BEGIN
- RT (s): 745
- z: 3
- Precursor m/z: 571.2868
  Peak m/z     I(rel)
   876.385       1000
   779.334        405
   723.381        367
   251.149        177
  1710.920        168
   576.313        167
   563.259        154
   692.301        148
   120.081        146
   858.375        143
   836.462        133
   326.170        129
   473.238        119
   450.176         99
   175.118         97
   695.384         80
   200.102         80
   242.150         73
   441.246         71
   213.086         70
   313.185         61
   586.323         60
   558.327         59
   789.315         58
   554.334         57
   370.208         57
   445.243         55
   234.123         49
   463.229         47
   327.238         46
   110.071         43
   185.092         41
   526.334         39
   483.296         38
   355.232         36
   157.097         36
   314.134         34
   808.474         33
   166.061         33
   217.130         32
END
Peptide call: LHPDIFLPSEIC[Carbamidomethyl]DR (high, 99%)
Modifications: carbamidomethylation on C12; Molecular formula: C76H118N20O23S; Calculated mass: 1710.8399 Da; Mass error: -0.8 ppm; Matched intensity: 80%; Cleavages seen: 10 of 13; Order not fixed by the main ion series: L1-H2, P3-D4, C12-D13
Ions assigned: 110.07 [imm. H], 120.08 [imm. F], 157.10 [internal PS-CO], 175.12 [y1+], 185.09 [internal PS], 213.09 [internal PD], 251.15 [b2+], 314.13 [internal PSE], 326.17 [internal PDI], 445.24 [internal FLPS], 450.18 [y3+], 463.23 [b4+], 473.24 [internal PDIF], 563.26 [y4+], 576.31 [b5+], 586.32 [internal PDIFL], 692.30 [y5+], 695.38 [a6+], 723.38 [b6+], 779.33 [y6+], 808.47 [a7+], 836.46 [b7+], 858.38 [y7-H2O+], 876.39 [y7+]

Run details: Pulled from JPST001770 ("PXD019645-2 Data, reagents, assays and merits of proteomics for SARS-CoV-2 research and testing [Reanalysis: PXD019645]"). The protease used was trypsin. Instrument for these spectra: Orbitrap Fusion Lumos.